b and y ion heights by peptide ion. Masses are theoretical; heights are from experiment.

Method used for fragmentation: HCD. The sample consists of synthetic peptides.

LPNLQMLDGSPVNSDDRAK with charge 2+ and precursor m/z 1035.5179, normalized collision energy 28
211.144 = 0.061 (b2), 325.187 = 0.217 (b3), 374.251 = 0.262 (y3), 438.271 = 0.147 (b4), 489.278 = 0.232 (y4)
566.330 = 0.281 (b5), 604.305 = 0.055 (y5), 697.370 = 0.319 (b6), 805.380 = 0.151 (y7), 810.454 = 0.234 (b7)
873.428 = 0.159 (y16^2+), 925.481 = 0.758 (b8), 926.947 = 0.099 (b17^2+), 930.449 = 0.381 (y17^2+), 962.465 = 0.250 (b18^2+)
978.976 = 0.750 (y18^2+), 1001.501 = 0.529 (y9), 1069.535 = 0.188 (b10), 1145.555 = 1.000 (y11), 1260.582 = 0.332 (y12)
1373.666 = 0.300 (y13), 1504.706 = 0.176 (y14), 1632.765 = 0.094 (y15)

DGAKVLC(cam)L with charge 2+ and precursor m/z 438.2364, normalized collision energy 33
132.102 = 0.829 (y1), 173.056 = 0.375 (b2), 244.093 = 0.138 (b3), 292.133 = 0.718 (y2), 292.674 = 0.033 (b6^2+)
372.188 = 0.360 (b4), 405.217 = 0.054 (y3), 471.256 = 0.957 (b5), 584.340 = 1.000 (b6), 632.380 = 0.116 (y5)
703.417 = 0.064 (y6), 744.371 = 0.158 (b7), 760.439 = 0.024 (y7)

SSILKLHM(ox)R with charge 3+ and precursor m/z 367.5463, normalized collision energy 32
175.071 = 0.389 (b2), 175.119 = 0.380 (y1), 230.110 = 0.108 (y3^2+), 286.652 = 0.098 (y4^2+), 288.155 = 0.021 (b3)
322.154 = 0.124 (y2), 350.700 = 0.697 (y5^2+), 407.242 = 0.805 (y6^2+), 459.213 = 0.602 (y3), 463.784 = 0.087 (y7^2+)
507.300 = 0.107 (y8^2+), 572.297 = 1.000 (y4), 700.392 = 0.415 (y5), 813.476 = 0.126 (y6)

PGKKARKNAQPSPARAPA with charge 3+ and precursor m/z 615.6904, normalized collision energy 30
187.108 = 0.069 (y2), 283.176 = 0.087 (b3), 383.714 = 0.178 (y8^2+), 476.296 = 0.068 (b9^2+), 540.325 = 1.000 (b10^2+)
582.336 = 0.248 (y6), 632.368 = 0.116 (b12^2+), 669.368 = 0.092 (y7), 717.900 = 0.205 (y14^2+), 766.421 = 0.850 (y8)
781.947 = 0.290 (y15^2+), 845.995 = 0.088 (y16^2+), 874.506 = 0.173 (y17^2+), 1079.643 = 0.121 (b10)

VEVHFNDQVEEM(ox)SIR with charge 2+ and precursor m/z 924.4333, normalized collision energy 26
175.119 = 0.078 (y1), 229.118 = 0.159 (b2), 328.187 = 0.033 (b3), 375.235 = 0.049 (y3), 465.246 = 0.386 (b4)
522.270 = 0.057 (y4), 612.314 = 0.282 (b5), 651.313 = 0.081 (y5), 726.357 = 0.079 (b6), 760.844 = 1.000 (y12^2+)
780.356 = 0.133 (y6), 810.378 = 0.727 (y13^2+), 841.384 = 0.171 (b7), 874.899 = 0.091 (y14^2+), 879.424 = 0.075 (y7)
969.442 = 0.066 (b8), 1007.483 = 0.167 (y8), 1068.511 = 0.099 (b9), 1122.510 = 0.122 (y9), 1197.553 = 0.063 (b10)
1236.552 = 0.406 (y10), 1326.596 = 0.043 (b11), 1383.621 = 0.485 (y11), 1520.680 = 0.070 (y12)

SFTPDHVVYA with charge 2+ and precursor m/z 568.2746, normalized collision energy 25
235.108 = 0.610 (b2), 253.118 = 1.000 (y2), 336.155 = 0.344 (b3), 352.187 = 0.027 (y3), 392.685 = 0.038 (b7^2+)
400.701 = 0.051 (y7^2+), 433.208 = 0.202 (b4), 442.219 = 0.156 (b8^2+), 451.224 = 0.102 (y8^2+), 523.751 = 0.083 (b9^2+)
588.314 = 0.034 (y5), 685.294 = 0.033 (b6), 703.341 = 0.015 (y6), 784.362 = 0.174 (b7), 800.394 = 0.697 (y7)
883.431 = 0.999 (b8), 901.441 = 0.681 (y8), 1046.494 = 0.142 (b9), 1048.510 = 0.011 (y9)